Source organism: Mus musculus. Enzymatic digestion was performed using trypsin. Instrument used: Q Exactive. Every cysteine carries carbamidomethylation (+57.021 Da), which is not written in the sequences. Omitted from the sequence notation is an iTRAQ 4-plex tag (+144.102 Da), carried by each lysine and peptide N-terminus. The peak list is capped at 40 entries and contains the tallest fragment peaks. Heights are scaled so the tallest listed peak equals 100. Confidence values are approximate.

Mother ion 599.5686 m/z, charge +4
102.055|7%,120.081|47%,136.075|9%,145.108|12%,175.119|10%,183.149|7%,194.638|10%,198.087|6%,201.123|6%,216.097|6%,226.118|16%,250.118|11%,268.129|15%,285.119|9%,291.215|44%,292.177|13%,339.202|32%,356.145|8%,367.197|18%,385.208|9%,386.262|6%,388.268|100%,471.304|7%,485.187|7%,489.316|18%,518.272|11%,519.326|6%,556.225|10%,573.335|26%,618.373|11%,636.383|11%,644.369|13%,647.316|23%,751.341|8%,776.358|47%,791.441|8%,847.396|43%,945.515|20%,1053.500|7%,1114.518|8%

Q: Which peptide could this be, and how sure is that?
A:
- FPEEEAPSTVLSQSLFTPK - 99%

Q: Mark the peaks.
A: 102.055 (immonium E); 120.081 (immonium F); 145.108 (cleaved tag); 194.638 (y2^2); 198.087 (SQ-H2O internal); 201.123 (TV internal); 216.097 (SQ internal); 291.215 (y1); 292.177 (b1); 356.145 (PEE internal); 385.208 (PSTV internal); 388.268 (y2); 471.304 (y3-H2O); 485.187 (PEEE internal); 489.316 (y3); 518.272 (b3); 556.225 (PEEEA internal); 618.373 (y4-H2O); 636.383 (y4); 647.316 (b4); 776.358 (b5); 847.396 (b6); 1114.518 (b9-H2O)